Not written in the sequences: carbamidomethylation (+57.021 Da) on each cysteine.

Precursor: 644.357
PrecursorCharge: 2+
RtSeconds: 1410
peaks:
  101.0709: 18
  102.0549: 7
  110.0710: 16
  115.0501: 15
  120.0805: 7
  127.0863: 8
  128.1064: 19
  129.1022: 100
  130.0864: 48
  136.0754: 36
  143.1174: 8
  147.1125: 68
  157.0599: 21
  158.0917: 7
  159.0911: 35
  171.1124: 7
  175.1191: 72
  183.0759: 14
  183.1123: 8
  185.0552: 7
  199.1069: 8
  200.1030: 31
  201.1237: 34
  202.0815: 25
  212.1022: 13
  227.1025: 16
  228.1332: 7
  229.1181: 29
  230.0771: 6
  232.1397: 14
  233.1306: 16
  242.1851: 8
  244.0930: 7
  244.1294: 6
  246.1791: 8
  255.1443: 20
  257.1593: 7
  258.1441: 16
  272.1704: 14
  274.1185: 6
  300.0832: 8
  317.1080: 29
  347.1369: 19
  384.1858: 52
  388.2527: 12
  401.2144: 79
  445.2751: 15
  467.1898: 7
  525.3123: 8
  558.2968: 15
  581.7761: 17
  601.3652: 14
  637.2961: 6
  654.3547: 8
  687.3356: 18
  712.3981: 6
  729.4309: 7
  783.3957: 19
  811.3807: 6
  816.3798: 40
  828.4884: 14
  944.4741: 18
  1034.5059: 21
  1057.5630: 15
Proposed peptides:
- AQM[Oxidation]IVQGVAVQK 0.99
Backbone bonds with an ion: 7 of 11
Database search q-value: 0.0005
Protein's organism: Phaeodactylum tricornutum
Measured neutral mass: 1286.699 Da
Peaks accounted for: 147.1125 [y1] | 445.2751 [y4] | 601.3652 [y6] | 729.4309 [y7] | 828.4884 [y8] | 200.1030 [b2] | 347.1369 [b3] | 129.1022 [y1-H2O] | 130.0864 [y1-NH3] | 257.1593 [y2-H2O] | 258.1441 [y2-NH3] | 712.3981 [y7-NH3] | 183.0759 [b2-NH3] | 101.0709 [Q immonium]

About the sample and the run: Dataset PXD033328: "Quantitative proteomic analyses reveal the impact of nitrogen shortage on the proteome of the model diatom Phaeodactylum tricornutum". The specimen is from Phaeodactylum tricornutum. Sample details: strain: Pt1 CCMP2561; material: cells; time: 7 days. Protease: trypsin. The instrument was Q Exactive HF, and the fragmentation method was HCD.